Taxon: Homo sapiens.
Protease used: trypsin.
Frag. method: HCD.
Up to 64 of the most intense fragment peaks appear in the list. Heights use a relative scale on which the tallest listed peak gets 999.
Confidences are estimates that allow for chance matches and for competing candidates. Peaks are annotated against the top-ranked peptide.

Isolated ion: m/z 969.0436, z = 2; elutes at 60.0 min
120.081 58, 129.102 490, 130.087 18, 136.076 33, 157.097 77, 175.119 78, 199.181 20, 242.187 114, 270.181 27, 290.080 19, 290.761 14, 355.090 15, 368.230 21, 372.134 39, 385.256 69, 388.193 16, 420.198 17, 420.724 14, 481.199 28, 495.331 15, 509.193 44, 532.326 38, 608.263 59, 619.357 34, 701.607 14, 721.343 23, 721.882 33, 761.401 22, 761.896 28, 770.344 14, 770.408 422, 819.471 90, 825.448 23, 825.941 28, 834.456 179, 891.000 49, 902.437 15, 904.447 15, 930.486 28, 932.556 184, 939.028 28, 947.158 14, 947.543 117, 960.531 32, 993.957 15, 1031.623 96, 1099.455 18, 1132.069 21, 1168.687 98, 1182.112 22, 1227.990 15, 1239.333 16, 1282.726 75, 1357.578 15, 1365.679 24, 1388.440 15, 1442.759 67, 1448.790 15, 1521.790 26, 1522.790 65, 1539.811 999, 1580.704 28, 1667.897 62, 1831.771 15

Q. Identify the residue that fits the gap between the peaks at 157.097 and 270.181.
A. Between the peaks lies a gap of 113.084, matching leucine or isoleucine (L/I), for which the residue mass is 113.084.

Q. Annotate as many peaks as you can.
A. y1 = 175.119, y3 = 385.256, y4 = 532.326, y5 = 619.357, y7 = 819.471, y8 = 932.556, y9 = 1031.623, y10 = 1168.687, y11 = 1282.726, y12 = 1442.759, y12++ = 721.882, y13 = 1539.811, y13++ = 770.408, y14 = 1667.897, y14++ = 834.456, y15++ = 891.000, b1 = 157.097, b2 = 270.181, b4 = 495.331, b14++ = 825.448, y3-NH3 = 368.230, y13-H2O = 1521.790, y13-NH3 = 1522.790, y13-H2O++ = 761.401, y13-NH3++ = 761.896, y14-NH3++ = 825.941, a1 = 129.102, a2 = 242.187, prec-NH3++ = 960.531, PC(cam)N internal = 372.134, PC(cam)NH internal = 509.193, PC(cam)NHV internal = 608.263, PC(cam)NHVL internal = 721.343, imm. F = 120.081

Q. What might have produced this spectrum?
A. (carb)-IIKPC(cam)NHVLSLSFPIR
Probability correct: 99%

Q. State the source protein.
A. Glutamate dehydrogenase 2, mitochondrial (GLUD2, P49448), residues 108 to 123; the same sequence is also encoded elsewhere (other genes: 1).

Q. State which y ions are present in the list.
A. y1, y3, y4, y5, y7, y8, y9, y10, y11, y12, y13, y14 and y15.